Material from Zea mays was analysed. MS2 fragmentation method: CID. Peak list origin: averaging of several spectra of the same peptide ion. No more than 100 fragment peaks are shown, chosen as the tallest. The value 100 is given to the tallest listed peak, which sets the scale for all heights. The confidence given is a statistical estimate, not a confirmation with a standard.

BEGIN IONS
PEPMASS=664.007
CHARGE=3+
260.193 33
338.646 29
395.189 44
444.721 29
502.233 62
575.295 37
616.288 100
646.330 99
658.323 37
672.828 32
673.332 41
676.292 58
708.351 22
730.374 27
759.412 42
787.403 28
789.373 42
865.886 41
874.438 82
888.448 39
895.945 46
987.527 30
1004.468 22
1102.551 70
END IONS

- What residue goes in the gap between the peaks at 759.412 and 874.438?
  The spacing comes out at 115.026. That corresponds to aspartate (D), residue mass 115.027.

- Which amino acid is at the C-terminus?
  Lysine [K].

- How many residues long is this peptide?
  Residues: 18.

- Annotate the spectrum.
  260.19 -> y2, 338.65 -> b6++, 395.19 -> b7++, 444.72 -> b8++, 502.23 -> b9++, 575.30 -> y5, 616.29 -> b11++, 646.33 -> y6, 658.32 -> precursor-NH3+++, 672.83 -> b12++, 673.33 -> b12++ 13C, 676.29 -> b6, 708.35 -> b13++, 759.41 -> y7, 789.37 -> b7, 874.44 -> y8, 888.45 -> b8, 895.95 -> y16++, 987.53 -> y9, 1102.55 -> y10

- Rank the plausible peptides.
  AQAHMHLVDLDLAEADIK, probability 99%

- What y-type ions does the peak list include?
  y2, y5, y6, y7, y8, y9, y10 and y16.